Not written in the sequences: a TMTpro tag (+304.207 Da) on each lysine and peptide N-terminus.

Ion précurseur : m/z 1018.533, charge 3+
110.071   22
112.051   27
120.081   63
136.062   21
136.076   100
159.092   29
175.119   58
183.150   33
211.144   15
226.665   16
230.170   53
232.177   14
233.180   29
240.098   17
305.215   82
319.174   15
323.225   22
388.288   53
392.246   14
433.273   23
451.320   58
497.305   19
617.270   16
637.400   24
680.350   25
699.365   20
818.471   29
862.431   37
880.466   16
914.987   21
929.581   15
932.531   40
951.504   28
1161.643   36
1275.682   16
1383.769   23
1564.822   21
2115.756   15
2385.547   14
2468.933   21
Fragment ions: 120.081 [Imm-F], 136.076 [Imm-Y], 159.092 [Imm-W], 175.119 [y1], 305.215 [tag ion], 680.350 [y5], 880.466 [y7], 951.504 [y8], 1161.643 [y10], 1275.682 [y11], 1564.822 [y14]
First choice: M(+15.99)YQKGQETSTNPIASIFAWTR [90%]
Modifications: oxidation on M1
Formula: C124[13C]14H215N31[15N]4O40S
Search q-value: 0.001
Source protein: Isocitrate dehydrogenase [NADP] cytoplasmic (IDH1, O75874)
Organism: Homo sapiens
Observed mass: 3052.577 Da

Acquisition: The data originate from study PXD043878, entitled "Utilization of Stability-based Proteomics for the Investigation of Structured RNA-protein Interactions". The sample material stems from Homo sapiens. Proteins were proteolysed with trypsin. Instrument: Orbitrap Exploris 480, HCD.